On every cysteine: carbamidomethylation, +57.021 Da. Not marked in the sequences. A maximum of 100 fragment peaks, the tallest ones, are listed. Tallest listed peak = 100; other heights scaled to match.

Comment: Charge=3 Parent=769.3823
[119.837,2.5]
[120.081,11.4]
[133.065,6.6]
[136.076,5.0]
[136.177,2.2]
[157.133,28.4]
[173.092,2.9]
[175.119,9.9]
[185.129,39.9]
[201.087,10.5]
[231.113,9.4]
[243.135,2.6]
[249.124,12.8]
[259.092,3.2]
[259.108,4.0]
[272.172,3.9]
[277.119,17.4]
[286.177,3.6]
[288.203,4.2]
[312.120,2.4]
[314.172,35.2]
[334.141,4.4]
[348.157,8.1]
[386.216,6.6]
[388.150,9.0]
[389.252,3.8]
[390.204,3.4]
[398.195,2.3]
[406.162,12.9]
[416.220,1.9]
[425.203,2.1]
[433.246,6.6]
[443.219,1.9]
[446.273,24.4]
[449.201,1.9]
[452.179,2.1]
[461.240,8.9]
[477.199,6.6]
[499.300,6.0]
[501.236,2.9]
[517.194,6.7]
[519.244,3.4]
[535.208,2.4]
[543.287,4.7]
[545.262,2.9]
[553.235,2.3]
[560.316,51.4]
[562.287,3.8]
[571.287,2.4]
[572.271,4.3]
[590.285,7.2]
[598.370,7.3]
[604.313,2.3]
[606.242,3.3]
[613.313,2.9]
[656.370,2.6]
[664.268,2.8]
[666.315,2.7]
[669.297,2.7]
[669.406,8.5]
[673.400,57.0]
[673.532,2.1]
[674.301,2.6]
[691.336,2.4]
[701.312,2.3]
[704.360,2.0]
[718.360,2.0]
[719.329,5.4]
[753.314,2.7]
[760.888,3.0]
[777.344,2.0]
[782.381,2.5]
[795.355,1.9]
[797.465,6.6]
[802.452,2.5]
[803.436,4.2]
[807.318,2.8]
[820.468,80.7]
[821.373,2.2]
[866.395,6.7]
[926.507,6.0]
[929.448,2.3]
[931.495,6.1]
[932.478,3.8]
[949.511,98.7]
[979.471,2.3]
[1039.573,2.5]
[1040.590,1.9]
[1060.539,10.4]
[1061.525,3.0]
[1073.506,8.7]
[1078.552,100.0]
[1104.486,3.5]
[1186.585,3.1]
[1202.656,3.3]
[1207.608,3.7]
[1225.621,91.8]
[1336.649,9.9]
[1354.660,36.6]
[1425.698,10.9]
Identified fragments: {"y1": 175.119, "y2": 272.172, "y3": 386.216, "y4": 499.300, "y5": 598.370, "y6": 669.406, "y7": 797.465, "y8": 926.507, "y10": 1202.656, "b2": 201.087, "b8": 807.318, "b11": 1104.486, "b3-H2O": 312.120, "a2": 173.092, "imm F": 120.081, "imm Y": 136.076}
Interpretation: EAESAFGDPTVYLEQAVINPR
Confidence in the match: fairly high
Other candidates: none
Theoretical neutral mass: 2305.1226 Da | Protein: Pyruvate carboxylase (pca, I6YEU0) | Protein positions: 187-207 | Measured neutral mass: 2305.125 Da | Stretches of unproven order: E1-A2, E3-D8, P9-V11, Y12-L13
Looks chimeric with: LAEFEEFLNGTLR/2 at m/z 769.90, with b2 185.129, y2 288.203, b3 314.172, y3 389.252, y4 446.273, b4 461.240, y5 560.316, b5 590.285, y6 673.400, b6 719.329, y7 820.468, b7 866.395, y8 949.511, y9 1078.552, y10 1225.621, y11 1354.660, y12 1425.698

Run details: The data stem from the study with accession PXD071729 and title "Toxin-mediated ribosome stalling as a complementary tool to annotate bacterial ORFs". In terms of species, the sample is from Mycobacterium tuberculosis H37Rv. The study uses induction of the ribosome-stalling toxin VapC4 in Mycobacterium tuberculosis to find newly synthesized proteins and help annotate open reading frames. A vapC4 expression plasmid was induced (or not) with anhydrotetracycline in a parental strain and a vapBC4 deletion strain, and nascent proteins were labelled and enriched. Digestion: trypsin. The peptides were measured on Orbitrap Eclipse.